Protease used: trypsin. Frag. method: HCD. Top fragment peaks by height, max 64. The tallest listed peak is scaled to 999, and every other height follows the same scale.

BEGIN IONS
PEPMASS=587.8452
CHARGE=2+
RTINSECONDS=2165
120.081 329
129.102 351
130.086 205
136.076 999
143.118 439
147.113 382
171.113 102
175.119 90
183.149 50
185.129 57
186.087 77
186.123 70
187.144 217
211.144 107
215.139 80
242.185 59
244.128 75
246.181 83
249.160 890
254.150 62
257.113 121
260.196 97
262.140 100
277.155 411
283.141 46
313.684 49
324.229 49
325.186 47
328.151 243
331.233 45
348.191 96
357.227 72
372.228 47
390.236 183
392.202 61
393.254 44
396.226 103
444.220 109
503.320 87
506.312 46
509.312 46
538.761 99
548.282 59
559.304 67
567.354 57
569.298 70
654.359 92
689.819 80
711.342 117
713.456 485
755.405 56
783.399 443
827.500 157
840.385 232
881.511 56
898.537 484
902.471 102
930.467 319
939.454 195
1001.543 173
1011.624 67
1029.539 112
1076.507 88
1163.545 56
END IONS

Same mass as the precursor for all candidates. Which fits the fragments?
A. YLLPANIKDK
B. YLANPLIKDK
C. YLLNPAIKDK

The answer is B.

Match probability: 0.99
Peaks accounted for: 136.076 imm(Y), 249.160 a2, 713.456 y6, 898.537 y8, 277.155 b2, 147.113 y1, 129.102 y1-18, 130.086 y1-17, 390.236 y3, 827.500 y7, 444.220 b4-18, 211.144 internal-PL, 396.226 internal-LANP, 262.140 y2, 348.191 b3, 654.359 b6-18, 503.320 y4, 186.087 internal-AN, 244.128 y2-18, 357.227 y6^2+, 1011.624 y9, 242.185 internal-IK, 185.129 internal-LA, 567.354 internal-PLIKD, 881.511 y8-17, 183.149 internal-PL-28, 324.229 internal-PLI, 325.186 internal-NPL, 372.228 y3-18, 283.141 internal-ANP, 506.312 y9^2+